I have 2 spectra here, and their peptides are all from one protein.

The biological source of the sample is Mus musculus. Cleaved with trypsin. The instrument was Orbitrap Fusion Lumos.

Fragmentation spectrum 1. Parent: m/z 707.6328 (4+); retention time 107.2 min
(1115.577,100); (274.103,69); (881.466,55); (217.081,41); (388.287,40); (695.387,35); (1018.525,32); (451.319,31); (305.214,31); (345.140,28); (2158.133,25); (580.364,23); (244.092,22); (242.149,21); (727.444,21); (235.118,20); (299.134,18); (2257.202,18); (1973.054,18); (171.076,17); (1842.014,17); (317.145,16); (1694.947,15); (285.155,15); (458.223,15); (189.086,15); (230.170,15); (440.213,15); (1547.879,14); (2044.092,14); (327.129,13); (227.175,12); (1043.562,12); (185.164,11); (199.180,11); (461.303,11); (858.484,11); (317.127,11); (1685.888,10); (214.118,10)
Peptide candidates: {"TDGALLVNAMFFK(+304.21)PHWDEK(+304.21)": 0.99}
Ion assignments: a2 at 189.086, int LL-CO at 199.180, int VN at 214.118, b2 at 217.081, int LL at 227.175, int PH at 235.118, int GAL at 242.149, int DGA at 244.092, b3 at 274.103, int VNA at 285.155, whole tag at 305.214, int NAM at 317.127, a4 at 317.145, b4-H2O at 327.129, b4 at 345.140, b5-H2O at 440.213, y1 at 451.319, b5 at 458.223, y2 at 580.364, y3 at 695.387, int FFK(+304.21) at 727.444, int MFFK(+304.21) at 858.484, y4 at 881.466, y5 at 1018.525, y6 at 1115.577, y7 at 1547.879, y8 at 1694.947, y9 at 1842.014, y10 at 1973.054, y11 at 2044.092, y12 at 2158.133, y13 at 2257.202

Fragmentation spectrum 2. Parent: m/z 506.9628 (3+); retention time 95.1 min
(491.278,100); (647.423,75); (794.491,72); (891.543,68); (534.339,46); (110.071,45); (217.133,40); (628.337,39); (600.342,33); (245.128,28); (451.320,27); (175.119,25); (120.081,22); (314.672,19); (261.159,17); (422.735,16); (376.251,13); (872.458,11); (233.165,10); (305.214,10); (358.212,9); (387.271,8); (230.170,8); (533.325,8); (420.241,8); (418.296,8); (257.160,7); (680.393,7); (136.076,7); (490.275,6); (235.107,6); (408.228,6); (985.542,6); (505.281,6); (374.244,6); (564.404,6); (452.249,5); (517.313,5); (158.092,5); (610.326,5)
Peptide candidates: {"(+304.21)-ADHPFIFLVR": 0.99}
Ion assignments: H immonium at 110.071, F immonium at 120.081, y1-NH3 at 158.092, y1 at 175.119, int PF-CO at 217.133, int FI-CO at 233.165, int PF at 245.128, y2-NH3 at 257.160, int FI at 261.159, whole tag at 305.214, b3^2+ at 314.672, int PFI at 358.212, int IFL at 374.244, b1 at 376.251, y3 at 387.271, int FIF at 408.228, b2 at 491.278, int PFIF at 505.281, y4-NH3 at 517.313, y4 at 534.339, a3 at 600.342, b3-H2O at 610.326, b3 at 628.337, y5 at 647.423, y6 at 794.491, b5 at 872.458, y7 at 891.543, b6 at 985.542

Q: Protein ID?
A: Serpin H1 (Serpinh1, P19324).

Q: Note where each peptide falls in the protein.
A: TDGALLVNAMFFKPHWDEK (194-212), ADHPFIFLVR (383-392).

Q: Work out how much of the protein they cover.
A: The peptides include 29 of the 417 residues of the protein (7%).